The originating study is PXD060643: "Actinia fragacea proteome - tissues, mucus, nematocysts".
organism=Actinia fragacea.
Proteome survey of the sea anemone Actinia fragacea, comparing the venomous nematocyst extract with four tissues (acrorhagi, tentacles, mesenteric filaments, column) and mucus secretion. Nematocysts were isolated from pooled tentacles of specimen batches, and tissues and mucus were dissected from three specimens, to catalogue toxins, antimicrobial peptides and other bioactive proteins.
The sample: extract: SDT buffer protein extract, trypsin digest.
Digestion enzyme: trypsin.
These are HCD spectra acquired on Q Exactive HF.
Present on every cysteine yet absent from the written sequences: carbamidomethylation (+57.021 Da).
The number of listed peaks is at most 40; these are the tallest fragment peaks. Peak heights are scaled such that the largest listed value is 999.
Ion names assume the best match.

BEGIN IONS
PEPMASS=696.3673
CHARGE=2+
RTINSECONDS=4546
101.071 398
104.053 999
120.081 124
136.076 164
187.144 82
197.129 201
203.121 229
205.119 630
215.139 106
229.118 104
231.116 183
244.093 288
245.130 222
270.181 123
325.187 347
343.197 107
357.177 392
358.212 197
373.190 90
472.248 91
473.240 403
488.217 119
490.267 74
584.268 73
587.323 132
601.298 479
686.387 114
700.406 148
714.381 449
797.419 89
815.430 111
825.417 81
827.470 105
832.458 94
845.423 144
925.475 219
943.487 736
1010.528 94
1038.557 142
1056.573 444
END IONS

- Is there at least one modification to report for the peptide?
  Nope.

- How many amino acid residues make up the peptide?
  Its length is 12 residues.

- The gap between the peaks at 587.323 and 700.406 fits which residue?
  The interval measures 113.083 and matches leucine or isoleucine (L/I), residue mass 113.084.

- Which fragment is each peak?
  205.12  y2
215.14  b2
343.20  b3
587.32  b5
700.41  b6
815.43  b7
943.49  b8
1056.57  b9
197.13  b2-H2O
325.19  b3-H2O
797.42  b7-H2O
925.48  b8-H2O
1038.56  b9-H2O
187.14  a2
203.12  MV-CO internal
229.12  LD internal
231.12  MV internal
244.09  DQ internal
245.13  PF internal
357.18  LDQ internal
358.21  PFL internal
373.19  QPF internal
473.24  PFLD internal
488.22  DQLM internal
601.30  PFLDQ internal
714.38  PFLDQL internal
101.07  imm Q
104.05  imm M
120.08  imm F

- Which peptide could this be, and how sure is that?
  ITQPFLDQLMVS (99%)

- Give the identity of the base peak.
  That's imm M at m/z 104.053, in other words the immonium ion of methionine.